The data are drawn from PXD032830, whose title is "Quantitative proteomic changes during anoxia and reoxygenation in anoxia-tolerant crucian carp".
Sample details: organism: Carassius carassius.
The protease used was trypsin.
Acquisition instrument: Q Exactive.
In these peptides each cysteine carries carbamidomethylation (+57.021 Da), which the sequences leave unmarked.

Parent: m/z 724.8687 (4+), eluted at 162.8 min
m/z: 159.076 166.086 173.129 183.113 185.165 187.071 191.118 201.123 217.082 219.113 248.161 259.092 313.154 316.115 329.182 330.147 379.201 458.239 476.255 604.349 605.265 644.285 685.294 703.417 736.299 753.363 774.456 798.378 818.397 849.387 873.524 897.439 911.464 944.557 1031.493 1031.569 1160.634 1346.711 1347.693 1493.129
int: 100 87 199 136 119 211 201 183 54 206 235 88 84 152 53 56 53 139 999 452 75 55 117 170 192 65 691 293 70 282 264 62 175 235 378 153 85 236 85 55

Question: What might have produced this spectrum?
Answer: FAAGEEMLVTVLSAMGEESAVAVKPMTK
Certainty: secure

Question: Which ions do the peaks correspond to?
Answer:
internal SA	159.076
internal VT-CO	173.129
internal VT-H2O	183.113
internal GE	187.071
a2	191.118
internal VT	201.123
internal ES	217.082
b2	219.113
y2	248.161
internal EE	259.092
internal GEE	316.115
internal SAVA	329.182
internal PMT	330.147
y3	379.201
y4-H2O	458.239
y4	476.255
y5	604.349
y6	703.417
b7	736.299
y7	774.456
b8	849.387
y8	873.524
y9	944.557
b10-H2O	1031.493
y11	1160.634
y13	1346.711

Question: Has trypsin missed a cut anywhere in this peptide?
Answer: Missed sites: 0.